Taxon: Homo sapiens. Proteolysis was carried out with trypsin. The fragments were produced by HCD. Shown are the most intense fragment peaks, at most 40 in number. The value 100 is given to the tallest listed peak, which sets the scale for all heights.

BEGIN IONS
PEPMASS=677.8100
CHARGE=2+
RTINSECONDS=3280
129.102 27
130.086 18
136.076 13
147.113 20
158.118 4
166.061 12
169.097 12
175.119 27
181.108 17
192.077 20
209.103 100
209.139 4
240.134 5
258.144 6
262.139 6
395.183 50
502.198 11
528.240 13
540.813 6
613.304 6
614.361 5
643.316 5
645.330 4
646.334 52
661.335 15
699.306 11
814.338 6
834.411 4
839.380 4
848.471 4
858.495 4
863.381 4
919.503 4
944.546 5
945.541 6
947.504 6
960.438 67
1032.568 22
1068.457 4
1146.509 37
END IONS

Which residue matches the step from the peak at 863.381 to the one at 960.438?
A residue mass of 97.053, that of proline (P), matches the observed gap of 97.057.

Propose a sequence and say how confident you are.
AHWPTSFHEDK (99%)

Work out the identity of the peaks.
y1-H2O 129.10 | y1-NH3 130.09 | y1 147.11 | a2 181.11 | b2 209.10 | y2 262.14 | b3 395.18 | y4 528.24 | internal-PTSFHE 699.31 | y7 863.38 | y8 960.44 | y9 1146.51

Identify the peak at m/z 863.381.
Peak at m/z 863.381, assigned y7: the last 7 residues (TSFHEDK), charge 1+.

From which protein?
Probable inactive tRNA-specific adenosine deaminase-like protein 3 (ADAT3, Q96EY9), residues 144 to 154.